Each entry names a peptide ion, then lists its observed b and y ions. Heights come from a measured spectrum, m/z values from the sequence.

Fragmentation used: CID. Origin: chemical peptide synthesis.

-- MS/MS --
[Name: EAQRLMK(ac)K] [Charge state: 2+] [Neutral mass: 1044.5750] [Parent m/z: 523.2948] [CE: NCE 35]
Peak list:
147.113 : 2 y(1)
201.087 : 2 b(2)
243.127 : 2 b(4)^2
299.669 : 14 b(5)^2
317.218 : 65 y(2)
329.146 : 3 b(3)
359.226 : 3 y(5)^2
365.189 : 3 b(6)^2
423.255 : 20 y(6)^2
448.259 : 25 y(3)
450.242 : 28 b(7)^2
458.773 : 89 y(7)^2
485.247 : 20 b(4)
561.343 : 19 y(4)
598.331 : 20 b(5)
717.444 : 15 y(5)
729.371 : 91 b(6)
845.503 : 9 y(6)
899.477 : 100 b(7)
916.540 : 6 y(7)

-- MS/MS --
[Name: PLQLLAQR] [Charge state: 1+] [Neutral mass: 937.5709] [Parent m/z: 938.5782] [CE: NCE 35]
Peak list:
303.178 : 5 y(2)
339.203 : 100 b(3)
374.215 : 8 y(3)
452.287 : 86 b(4)
487.299 : 10 y(4)
565.371 : 65 b(5)
600.383 : 21 y(5)
636.408 : 83 b(6)
728.441 : 12 y(6)
764.466 : 62 b(7)
841.525 : 14 y(7)

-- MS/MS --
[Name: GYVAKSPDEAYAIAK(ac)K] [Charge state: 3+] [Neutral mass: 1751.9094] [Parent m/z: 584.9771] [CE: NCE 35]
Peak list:
221.092 : 16 b(2)
260.150 : 3 b(5)^2
286.692 : 3 y(5)^2
317.218 : 14 y(2)
320.160 : 15 b(3)
368.224 : 20 y(6)^2
388.255 : 53 y(3)
391.198 : 7 b(4)
403.742 : 11 y(7)^2
409.706 : 3 b(8)^2
468.263 : 2 y(8)^2
474.227 : 9 b(9)^2
501.340 : 81 y(4)
509.746 : 32 b(10)^2
519.293 : 10 b(5)
525.777 : 7 y(9)^2
572.377 : 100 y(5)
574.303 : 3 y(10)^2
591.277 : 9 b(11)^2
606.325 : 4 b(6)
617.819 : 25 y(11)^2
626.796 : 81 b(12)^2
681.867 : 16 y(12)^2
683.338 : 34 b(13)^2
703.377 : 4 b(7)
717.385 : 54 y(13)^2
718.856 : 20 b(14)^2
735.440 : 35 y(6)
766.920 : 98 y(14)^2
803.909 : 49 b(15)^2
806.477 : 6 y(7)
818.404 : 3 b(8)
848.451 : 1 y(15)^2
947.447 : 8 b(9)
1018.484 : 32 b(10)
1181.547 : 2 b(11)
1252.584 : 3 b(12)

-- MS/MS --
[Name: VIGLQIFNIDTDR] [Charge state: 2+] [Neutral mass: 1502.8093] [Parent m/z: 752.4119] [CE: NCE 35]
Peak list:
270.181 : 10 b(3)
290.146 : 2 y(2)
383.265 : 9 b(4)
391.194 : 11 y(3)
506.221 : 36 y(4)
511.324 : 21 b(5)
561.283 : 5 y(9)^2
617.825 : 2 y(10)^2
619.305 : 13 y(5)
624.408 : 28 b(6)
646.336 : 13 y(11)^2
702.878 : 9 y(12)^2
733.348 : 40 y(6)
771.476 : 10 b(7)
880.416 : 100 y(7)
885.519 : 6 b(8)
993.500 : 66 y(8)
998.603 : 15 b(9)
1113.630 : 7 b(10)
1121.559 : 55 y(9)
1214.678 : 2 b(11)
1234.643 : 4 y(10)
1291.664 : 34 y(11)
1329.705 : 3 b(12)